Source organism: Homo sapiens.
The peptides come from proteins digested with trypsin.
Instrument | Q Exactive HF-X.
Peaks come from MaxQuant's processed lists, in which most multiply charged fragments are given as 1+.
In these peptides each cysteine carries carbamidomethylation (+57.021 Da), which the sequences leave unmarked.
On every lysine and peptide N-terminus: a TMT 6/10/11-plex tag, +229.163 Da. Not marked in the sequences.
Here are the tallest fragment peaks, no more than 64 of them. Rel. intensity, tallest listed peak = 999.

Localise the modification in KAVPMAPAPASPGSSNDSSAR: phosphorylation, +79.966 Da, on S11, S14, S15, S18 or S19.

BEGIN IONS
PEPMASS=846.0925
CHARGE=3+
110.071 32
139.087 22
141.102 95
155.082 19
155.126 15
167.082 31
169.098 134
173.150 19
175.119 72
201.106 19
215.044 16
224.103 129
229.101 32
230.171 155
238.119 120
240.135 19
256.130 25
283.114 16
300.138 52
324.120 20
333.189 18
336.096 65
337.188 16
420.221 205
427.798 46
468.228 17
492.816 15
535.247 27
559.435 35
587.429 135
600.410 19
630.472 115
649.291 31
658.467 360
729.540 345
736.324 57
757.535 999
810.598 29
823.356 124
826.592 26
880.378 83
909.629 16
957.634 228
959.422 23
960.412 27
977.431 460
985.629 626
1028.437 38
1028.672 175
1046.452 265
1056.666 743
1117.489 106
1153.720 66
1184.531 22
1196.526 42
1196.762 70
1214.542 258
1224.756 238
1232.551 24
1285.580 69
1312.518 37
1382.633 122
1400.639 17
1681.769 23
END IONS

S11, not S14, is consistent with y8 at 823.356, y9 at 880.378 and y10 at 977.431. Looking at y8 at 823.356, y9 at 880.378 and y10 at 977.431, the match is with S11, not with S15. The site that agrees with y4 at 420.221, y8 at 823.356 and y10 at 977.431 is S11 and not S18. Result: site S11, KAVPMAPAPAS[Phospho]PGSSNDSSAR.

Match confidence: 0.99
Peak labels:
- 175.119: y1
- 333.189: y3
- 420.221: y4
- 535.247: y5
- 649.291: y6
- 736.324: y7
- 823.356: y8
- 880.378: y9
- 977.431: y10
- 1312.518: y13
- 587.429: b1
- 658.467: b2
- 757.535: b3
- 427.798: b4²⁺
- 985.629: b5
- 1056.666: b6
- 1153.720: b7
- 1224.756: b8
- 959.422: y10-H2O
- 960.412: y10-NH3
- 1046.452: y11-H3PO4
- 1117.489: y12-H3PO4
- 1214.542: y13-H3PO4
- 1285.580: y14-H3PO4
- 1382.633: y15-H3PO4
- 1681.769: y18-H3PO4
- 559.435: a1
- 630.472: a2
- 729.540: a3
- 957.634: a5
- 1028.672: a6
- 1196.762: a8
- 141.102: internal-AP-CO
- 155.082: internal-PG
- 169.098: internal-AP
- 201.106: internal-PM-CO
- 229.101: internal-PM
- 240.135: internal-APA
- 300.138: internal-PMA
- 336.096: internal-PAS[Phospho]
- 337.188: internal-APAP
- 468.228: internal-PMAPA
- 230.171: whole tag